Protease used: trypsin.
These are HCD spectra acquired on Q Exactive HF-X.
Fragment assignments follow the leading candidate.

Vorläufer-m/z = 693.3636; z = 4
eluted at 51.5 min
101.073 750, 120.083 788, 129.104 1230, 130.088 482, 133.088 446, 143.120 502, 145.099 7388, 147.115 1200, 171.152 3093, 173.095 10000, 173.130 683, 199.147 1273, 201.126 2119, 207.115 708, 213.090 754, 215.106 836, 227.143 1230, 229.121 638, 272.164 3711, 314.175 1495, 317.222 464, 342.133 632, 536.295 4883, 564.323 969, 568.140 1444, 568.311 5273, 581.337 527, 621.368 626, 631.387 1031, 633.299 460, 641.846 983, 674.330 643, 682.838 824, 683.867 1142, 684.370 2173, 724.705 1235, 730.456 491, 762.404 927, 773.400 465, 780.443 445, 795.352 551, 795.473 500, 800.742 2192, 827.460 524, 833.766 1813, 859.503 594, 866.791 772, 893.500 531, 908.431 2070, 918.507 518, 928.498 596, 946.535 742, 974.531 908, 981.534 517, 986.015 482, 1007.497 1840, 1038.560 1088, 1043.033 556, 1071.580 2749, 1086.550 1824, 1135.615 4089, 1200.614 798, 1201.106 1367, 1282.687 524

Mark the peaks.
y1 at 147.115 | y3 at 317.222 | y5 at 581.337 | y7 at 795.473 | y9 at 981.534 | y10 at 1038.560 | y11 at 1135.615 | y11 2+ at 568.311 | y12 at 1282.687 | y12 2+ at 641.846 | y15 2+ at 827.460 | y17 2+ at 928.498 | y18 2+ at 986.015 | y19 2+ at 1043.033 | y20 2+ at 1086.550 | y20 3+ at 724.705 | y21 3+ at 762.404 | y22 2+ at 1200.614 | y22 3+ at 800.742 | y23 3+ at 833.766 | y24 3+ at 866.791 | b2 at 173.095 | b3 at 272.164 | y1-H2O at 129.104 | y1-NH3 at 130.088 | a2 at 145.099 | internal VV-CO at 171.152 | internal IS-CO at 173.130 | internal VV at 199.147 | internal IS at 201.126 | internal VD at 215.106 | internal DI at 229.121 | internal VVD at 314.175 | imm. F at 120.083 | y22 2+ M+1 at 1201.106

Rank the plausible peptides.
TAVVDISNDAMKDKFPGGETLTYGLK
ID confidence: 0.99
Other possibilities: none close

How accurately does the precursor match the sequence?
Error +12.9 ppm vs. calculated m/z 693.3547.

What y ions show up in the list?
y1, y3, y5, y7, y9, y10, y11, y12, y15, y17, y18, y19, y20, y21, y22, y23 and y24.